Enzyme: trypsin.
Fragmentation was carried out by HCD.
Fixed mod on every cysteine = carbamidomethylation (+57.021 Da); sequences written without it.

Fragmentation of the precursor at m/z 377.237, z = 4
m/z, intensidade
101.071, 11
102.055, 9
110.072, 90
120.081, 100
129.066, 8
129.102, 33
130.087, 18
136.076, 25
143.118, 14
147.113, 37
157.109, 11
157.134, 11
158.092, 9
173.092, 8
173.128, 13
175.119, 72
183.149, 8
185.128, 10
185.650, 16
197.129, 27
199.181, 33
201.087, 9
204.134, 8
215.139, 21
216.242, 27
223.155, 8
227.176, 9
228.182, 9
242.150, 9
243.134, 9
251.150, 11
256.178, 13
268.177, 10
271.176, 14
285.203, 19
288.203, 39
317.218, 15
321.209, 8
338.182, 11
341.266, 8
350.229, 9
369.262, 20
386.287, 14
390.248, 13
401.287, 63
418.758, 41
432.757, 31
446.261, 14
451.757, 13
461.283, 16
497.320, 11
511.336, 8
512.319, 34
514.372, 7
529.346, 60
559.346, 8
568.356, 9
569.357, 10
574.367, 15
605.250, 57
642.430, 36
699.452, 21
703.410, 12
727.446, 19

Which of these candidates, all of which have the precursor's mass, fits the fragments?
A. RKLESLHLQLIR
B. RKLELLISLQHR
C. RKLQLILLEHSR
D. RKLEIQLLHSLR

Option A.

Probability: 99%
Annotation:
mz,ion
101.071,immonium Q
102.055,immonium E
110.072,immonium H
157.109,y1-H2O
158.092,y1-NH3
175.119,y1
268.177,b2-NH3
271.176,y2-NH3
285.203,b2
288.203,y2
338.182,internal SLH
390.248,y6++
401.287,y3
432.757,b7++
511.336,y4-H2O
512.319,y4-NH3
529.346,y4
642.430,y5
699.452,a6
727.446,b6
Probably mixed in: RVLQALEGLK (3+, m/z 376.24): y1 147.113, b2 256.178, y3 317.218, b3 369.262, y4 446.261, b4 497.320, y5 559.346, b5 568.356